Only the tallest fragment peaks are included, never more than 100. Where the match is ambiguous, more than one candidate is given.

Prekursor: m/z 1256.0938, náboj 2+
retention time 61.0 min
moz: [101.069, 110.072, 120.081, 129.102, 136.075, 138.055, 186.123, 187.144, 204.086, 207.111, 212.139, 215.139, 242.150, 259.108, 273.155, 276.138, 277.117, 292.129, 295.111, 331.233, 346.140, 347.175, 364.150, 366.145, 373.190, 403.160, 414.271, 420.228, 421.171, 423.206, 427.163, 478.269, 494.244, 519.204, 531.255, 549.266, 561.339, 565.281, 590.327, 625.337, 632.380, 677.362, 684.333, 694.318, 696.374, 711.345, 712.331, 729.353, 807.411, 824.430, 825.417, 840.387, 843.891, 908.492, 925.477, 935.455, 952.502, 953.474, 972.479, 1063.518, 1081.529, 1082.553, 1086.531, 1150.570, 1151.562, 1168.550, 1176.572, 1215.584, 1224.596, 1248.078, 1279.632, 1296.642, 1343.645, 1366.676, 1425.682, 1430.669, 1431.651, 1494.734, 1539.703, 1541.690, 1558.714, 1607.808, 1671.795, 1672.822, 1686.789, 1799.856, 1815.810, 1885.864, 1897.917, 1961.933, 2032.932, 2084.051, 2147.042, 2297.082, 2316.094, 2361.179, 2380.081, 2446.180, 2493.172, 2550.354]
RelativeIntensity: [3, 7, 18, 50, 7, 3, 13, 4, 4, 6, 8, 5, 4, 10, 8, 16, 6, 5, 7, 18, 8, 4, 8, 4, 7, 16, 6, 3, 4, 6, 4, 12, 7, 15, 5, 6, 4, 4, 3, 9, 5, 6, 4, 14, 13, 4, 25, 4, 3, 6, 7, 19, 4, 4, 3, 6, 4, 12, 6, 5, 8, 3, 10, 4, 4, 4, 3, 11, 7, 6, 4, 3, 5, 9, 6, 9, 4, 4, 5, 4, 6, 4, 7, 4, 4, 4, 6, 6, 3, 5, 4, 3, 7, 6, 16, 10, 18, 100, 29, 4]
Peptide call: (+42.01)-SFSGKYQLQSQENFEAFM(+15.99)KAI
ID confidence: 0.99
PTMs: acetylation on the N-terminus and oxidation on M18 | Formula: C113H167N27O36S | Bond coverage: 18 of 20 | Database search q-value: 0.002 | Protein match: Fatty acid-binding protein, liver (FABP1, P07148) | Residues: 2-22 | Neutral mass: 2510.173 Da
Fragment assignments: {"y3": 331.233, "y4": 478.269, "y5": 625.337, "y6": 696.374, "y7": 825.417, "y8": 972.479, "y9": 1086.531, "y10": 1215.584, "y11": 1343.645, "y12": 1430.669, "y13": 1558.714, "y14": 1671.795, "y15": 1799.856, "b2": 277.117, "b3": 364.150, "b4": 421.171, "b5": 549.266, "b6": 712.331, "b7": 840.387, "b8": 953.474, "b9": 1081.529, "b10": 1168.550, "b12": 1425.682, "b13": 1539.703, "b14": 1686.789, "b14(2+)": 843.891, "b15": 1815.810, "b20": 2380.081, "y4-CH4SO": 414.271, "y5-CH4SO": 561.339, "y6-CH4SO": 632.380, "y7-H2O": 807.411, "y8-CH4SO": 908.492, "y11-CH4SO": 1279.632, "y13-NH3": 1541.690, "y14-CH4SO": 1607.808, "y18-CH4SO": 2084.051, "b2-H2O": 259.108, "b3-H2O": 346.140, "b4-H2O": 403.160, "b5-H2O": 531.255, "b6-H2O": 694.318, "b8-H2O": 935.455, "b9-H2O": 1063.518, "b10-H2O": 1150.570, "b20-CH4SO": 2316.094, "a6": 684.333, "a8": 925.477, "int. GK": 186.123, "int. QL": 242.150, "int. SGK": 273.155, "int. M(+15.99)K": 276.138, "int. YQ": 292.129, "int. FM(+15.99)": 295.111, "int. M(+15.99)KA": 347.175, "int. AFM(+15.99)": 366.145, "int. FM(+15.99)K": 423.206, "int. AFM(+15.99)K": 494.244, "Imm-Q": 101.069, "Imm-F": 120.081, "Imm-Y": 136.075}

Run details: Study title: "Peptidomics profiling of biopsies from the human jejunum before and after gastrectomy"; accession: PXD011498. The sample analysed here came from Homo sapiens. Protease: none. Instrument | Q Exactive.